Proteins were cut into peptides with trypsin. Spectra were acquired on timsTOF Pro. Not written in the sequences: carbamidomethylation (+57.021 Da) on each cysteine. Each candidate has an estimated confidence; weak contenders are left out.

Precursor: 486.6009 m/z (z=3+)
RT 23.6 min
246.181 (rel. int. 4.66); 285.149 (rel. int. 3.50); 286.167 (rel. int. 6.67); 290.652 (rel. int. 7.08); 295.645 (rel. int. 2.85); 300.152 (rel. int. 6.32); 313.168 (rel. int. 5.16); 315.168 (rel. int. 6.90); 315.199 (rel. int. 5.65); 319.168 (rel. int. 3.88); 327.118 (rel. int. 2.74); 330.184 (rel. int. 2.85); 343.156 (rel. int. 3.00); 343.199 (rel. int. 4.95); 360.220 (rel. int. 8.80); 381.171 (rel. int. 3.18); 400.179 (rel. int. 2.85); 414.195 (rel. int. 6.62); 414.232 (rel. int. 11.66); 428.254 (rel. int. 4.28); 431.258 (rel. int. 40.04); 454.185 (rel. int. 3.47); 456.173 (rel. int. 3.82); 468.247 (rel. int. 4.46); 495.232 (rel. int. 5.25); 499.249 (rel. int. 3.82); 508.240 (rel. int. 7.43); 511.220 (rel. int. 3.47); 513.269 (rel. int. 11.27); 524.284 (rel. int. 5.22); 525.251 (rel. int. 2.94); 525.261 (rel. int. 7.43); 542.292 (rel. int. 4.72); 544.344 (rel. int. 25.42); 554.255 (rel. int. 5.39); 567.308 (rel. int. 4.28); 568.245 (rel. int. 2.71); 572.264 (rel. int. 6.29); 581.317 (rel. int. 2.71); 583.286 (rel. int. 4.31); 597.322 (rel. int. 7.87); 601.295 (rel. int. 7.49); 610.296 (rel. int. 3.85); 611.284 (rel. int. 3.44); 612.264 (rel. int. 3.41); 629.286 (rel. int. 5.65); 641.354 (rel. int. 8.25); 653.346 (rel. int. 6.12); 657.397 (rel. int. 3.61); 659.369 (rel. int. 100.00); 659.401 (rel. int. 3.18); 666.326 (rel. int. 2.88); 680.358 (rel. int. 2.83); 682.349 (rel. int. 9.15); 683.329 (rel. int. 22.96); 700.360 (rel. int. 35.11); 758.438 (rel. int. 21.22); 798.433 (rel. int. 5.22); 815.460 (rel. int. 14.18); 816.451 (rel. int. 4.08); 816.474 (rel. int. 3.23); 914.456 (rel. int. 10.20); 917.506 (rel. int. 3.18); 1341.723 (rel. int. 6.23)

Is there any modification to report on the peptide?
No, nothing to report.

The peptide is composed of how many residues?
14 residues.

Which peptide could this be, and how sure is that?
VKADQTGVDLANVK
Confidence in the match: 0.99

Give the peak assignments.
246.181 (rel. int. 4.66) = y2; 285.149 (rel. int. 3.50) = unknown; 286.167 (rel. int. 6.67) = unknown; 290.652 (rel. int. 7.08) = unknown; 295.645 (rel. int. 2.85) = unknown; 300.152 (rel. int. 6.32) = int. DLA; 313.168 (rel. int. 5.16) = b6-18^2; 315.168 (rel. int. 6.90) = int. KAD; 315.199 (rel. int. 5.65) = unknown; 319.168 (rel. int. 3.88) = unknown; 327.118 (rel. int. 2.74) = unknown; 330.184 (rel. int. 2.85) = y6^2; 343.156 (rel. int. 3.00) = unknown; 343.199 (rel. int. 4.95) = y3-17; 360.220 (rel. int. 8.80) = y3; 381.171 (rel. int. 3.18) = unknown; 400.179 (rel. int. 2.85) = unknown; 414.195 (rel. int. 6.62) = int. DLAN; 414.232 (rel. int. 11.66) = b4; 428.254 (rel. int. 4.28) = unknown; 431.258 (rel. int. 40.04) = y4; 454.185 (rel. int. 3.47) = unknown; 456.173 (rel. int. 3.82) = unknown; 468.247 (rel. int. 4.46) = unknown; 495.232 (rel. int. 5.25) = unknown; 499.249 (rel. int. 3.82) = unknown; 508.240 (rel. int. 7.43) = unknown; 511.220 (rel. int. 3.47) = unknown; 513.269 (rel. int. 11.27) = unknown; 524.284 (rel. int. 5.22) = b5-18; 525.251 (rel. int. 2.94) = unknown; 525.261 (rel. int. 7.43) = b5-17; 542.292 (rel. int. 4.72) = b5; 544.344 (rel. int. 25.42) = y5; 554.255 (rel. int. 5.39) = unknown; 567.308 (rel. int. 4.28) = unknown; 568.245 (rel. int. 2.71) = unknown; 572.264 (rel. int. 6.29) = unknown; 581.317 (rel. int. 2.71) = unknown; 583.286 (rel. int. 4.31) = unknown; 597.322 (rel. int. 7.87) = unknown; 601.295 (rel. int. 7.49) = unknown; 610.296 (rel. int. 3.85) = unknown; 611.284 (rel. int. 3.44) = unknown; 612.264 (rel. int. 3.41) = unknown; 629.286 (rel. int. 5.65) = unknown; 641.354 (rel. int. 8.25) = y6-18; 653.346 (rel. int. 6.12) = unknown; 657.397 (rel. int. 3.61) = unknown; 659.369 (rel. int. 100.00) = y6; 659.401 (rel. int. 3.18) = unknown; 666.326 (rel. int. 2.88) = unknown; 680.358 (rel. int. 2.83) = unknown; 682.349 (rel. int. 9.15) = b7-18; 683.329 (rel. int. 22.96) = b7-17; 700.360 (rel. int. 35.11) = b7; 758.438 (rel. int. 21.22) = y7; 798.433 (rel. int. 5.22) = y8-17; 815.460 (rel. int. 14.18) = y8; 816.451 (rel. int. 4.08) = unknown; 816.474 (rel. int. 3.23) = unknown; 914.456 (rel. int. 10.20) = b9; 917.506 (rel. int. 3.18) = unknown; 1341.723 (rel. int. 6.23) = unknown

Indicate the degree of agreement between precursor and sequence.
The theoretical value, m/z 486.6035, yields a relative error of -5.3 ppm.

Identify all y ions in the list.
y2, y3, y4, y5, y6, y7 and y8.

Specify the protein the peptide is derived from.
Electron transfer flavoprotein subunit beta (CCNA_00764, A0A0H3C4K0), residues 19 to 32.